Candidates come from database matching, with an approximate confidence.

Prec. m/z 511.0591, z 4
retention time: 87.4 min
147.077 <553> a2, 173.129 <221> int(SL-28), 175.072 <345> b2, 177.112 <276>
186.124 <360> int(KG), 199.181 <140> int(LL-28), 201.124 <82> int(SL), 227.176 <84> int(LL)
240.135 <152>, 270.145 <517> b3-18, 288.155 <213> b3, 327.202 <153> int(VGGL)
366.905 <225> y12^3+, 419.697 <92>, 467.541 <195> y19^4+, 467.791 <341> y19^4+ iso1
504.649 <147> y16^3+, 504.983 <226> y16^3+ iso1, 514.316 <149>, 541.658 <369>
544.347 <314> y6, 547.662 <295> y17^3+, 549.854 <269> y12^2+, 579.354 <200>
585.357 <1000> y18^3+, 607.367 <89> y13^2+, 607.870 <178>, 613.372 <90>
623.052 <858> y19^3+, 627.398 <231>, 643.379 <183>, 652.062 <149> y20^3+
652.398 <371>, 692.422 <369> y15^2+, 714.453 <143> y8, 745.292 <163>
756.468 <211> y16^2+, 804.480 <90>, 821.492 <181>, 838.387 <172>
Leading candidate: SSLLEKGLDGAKKAVGGLGKL
Reliability: high
Close rivals: none found
Molecular formula: C90H161N25O28; Calculated mass: 2040.1943 Da; Mass error: +6.4 ppm; Cleavages seen: 10 of 20; From protein: Dermcidin (DCD, P81605); Position in protein: 63-83; Species: Homo sapiens; Neutral mass: 2040.207 Da; Residues the ladder does not order: G7-L8, G10-K13, A14-V15, G16-L21

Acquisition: organism=Homo sapiens. The study maps ATR-dependent phosphorylation in human cells under replication stress induced by hydroxyurea. U2OS cells were SILAC-labelled and treated with hydroxyurea with or without the ATR inhibitor VE-821 for 2 h. Phosphopeptides were quantified in two biological experiments. Recorded for this sample: strain: U2OS; material: cells; time: 2 h; extract: TiO2 phosphopeptide enrichment; method: SILAC; Q Exactive; fraction: TiO2 round 1, SCX fraction 05. The peptide ions were fragmented by HCD.